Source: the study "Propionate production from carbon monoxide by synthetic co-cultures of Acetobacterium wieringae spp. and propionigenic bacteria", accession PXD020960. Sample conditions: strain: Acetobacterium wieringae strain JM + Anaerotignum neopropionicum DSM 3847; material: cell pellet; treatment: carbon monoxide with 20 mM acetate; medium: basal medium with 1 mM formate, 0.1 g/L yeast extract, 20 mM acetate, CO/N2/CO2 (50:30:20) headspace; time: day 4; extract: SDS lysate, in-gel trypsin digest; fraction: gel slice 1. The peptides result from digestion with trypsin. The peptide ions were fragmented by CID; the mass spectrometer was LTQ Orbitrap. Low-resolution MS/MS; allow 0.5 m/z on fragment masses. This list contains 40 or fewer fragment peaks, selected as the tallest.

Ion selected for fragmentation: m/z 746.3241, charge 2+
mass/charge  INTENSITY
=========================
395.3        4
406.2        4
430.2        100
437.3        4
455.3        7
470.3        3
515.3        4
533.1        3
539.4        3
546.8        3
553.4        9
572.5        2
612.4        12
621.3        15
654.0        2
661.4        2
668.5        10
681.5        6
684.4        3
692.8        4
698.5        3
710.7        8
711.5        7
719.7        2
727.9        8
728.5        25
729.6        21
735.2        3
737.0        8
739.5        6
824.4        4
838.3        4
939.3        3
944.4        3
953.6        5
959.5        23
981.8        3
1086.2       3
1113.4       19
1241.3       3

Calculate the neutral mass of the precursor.
Result 1490.634 Da; calc: (m/z − 1.00728) × 2.

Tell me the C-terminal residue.
K (lysine).

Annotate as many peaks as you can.
406.2 y4, 553.4 y5, 668.5 y6, 739.5 y7, 838.3 y8, 953.6 y9, 1113.4 y10, 621.3 y11^2, 539.4 b4, 824.4 b7, 939.3 b8, 612.4 y11-H2O^2, 735.2 b6-H2O

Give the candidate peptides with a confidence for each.
SYQC[+57.0215]DVADFSATK
Conf.: confident

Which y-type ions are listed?
y4, y5, y6, y7, y8, y9, y10 and y11.

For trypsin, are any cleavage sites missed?
None were missed.

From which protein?
3-oxoacyl-[acyl-carrier-protein] reductase (fabG_5, A0A1F2PFQ8, Acetobacterium wieringae), residues 58 to 70; the same sequence is also encoded elsewhere (other genes: 1).

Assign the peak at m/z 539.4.
The ion b4 gives the peak at m/z 539.4; it corresponds to the first 4 residues (SYQC), charge 1+.